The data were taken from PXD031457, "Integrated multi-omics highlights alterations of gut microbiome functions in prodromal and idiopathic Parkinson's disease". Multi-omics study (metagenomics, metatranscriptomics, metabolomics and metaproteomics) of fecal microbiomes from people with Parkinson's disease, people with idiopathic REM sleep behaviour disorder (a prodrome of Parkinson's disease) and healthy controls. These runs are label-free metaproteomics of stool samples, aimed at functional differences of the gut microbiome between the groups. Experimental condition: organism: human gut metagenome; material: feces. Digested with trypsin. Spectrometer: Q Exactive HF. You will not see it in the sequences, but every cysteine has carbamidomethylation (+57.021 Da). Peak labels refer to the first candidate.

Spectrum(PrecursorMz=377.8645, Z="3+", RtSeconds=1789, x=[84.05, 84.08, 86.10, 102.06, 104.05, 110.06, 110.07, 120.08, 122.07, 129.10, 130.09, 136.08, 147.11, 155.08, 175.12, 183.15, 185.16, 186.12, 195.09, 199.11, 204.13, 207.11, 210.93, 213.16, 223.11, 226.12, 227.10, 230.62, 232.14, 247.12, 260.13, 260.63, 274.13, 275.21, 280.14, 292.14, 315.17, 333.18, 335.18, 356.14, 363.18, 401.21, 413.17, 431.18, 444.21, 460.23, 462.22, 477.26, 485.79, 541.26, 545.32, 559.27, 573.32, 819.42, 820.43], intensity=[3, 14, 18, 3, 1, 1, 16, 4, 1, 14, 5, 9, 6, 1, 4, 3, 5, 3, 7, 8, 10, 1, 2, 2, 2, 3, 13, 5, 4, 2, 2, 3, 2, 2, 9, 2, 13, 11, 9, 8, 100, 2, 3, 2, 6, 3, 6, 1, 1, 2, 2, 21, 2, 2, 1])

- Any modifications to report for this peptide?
  None to report.

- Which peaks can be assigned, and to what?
  imm E-H2O = 84.05; imm K-NH3 = 84.08; imm L/I = 86.10; imm E = 102.06; imm H = 110.07; y1-H2O = 129.10; y1-NH3 = 130.09; y1 = 147.11; internal-GP = 155.08; y2-H2O = 186.12; b2 = 195.09; internal-PE-CO = 199.11; y2 = 204.13; internal-GPA = 226.12; internal-PE = 227.10; b5^2+ = 230.62; b3-H2O = 274.13; y5^2+ = 280.14; b3 = 292.14; y3-H2O = 315.17; y3 = 333.18; a4 = 335.18; internal-PEE = 356.14; b4 = 363.18; internal-PEEG = 413.17; y4-H2O = 444.21; b5 = 460.23; y4 = 462.22; y5-H2O = 541.26; a6 = 545.32; y5 = 559.27; b6 = 573.32

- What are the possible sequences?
  HGPAPIPEEGK
Probability correct: 99%
Also possible: none

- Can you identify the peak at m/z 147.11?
  Assignment for m/z 147.11: y1, i.e. the last residue (K), charge 1+.

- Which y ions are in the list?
  y1, y2, y3, y4 and y5.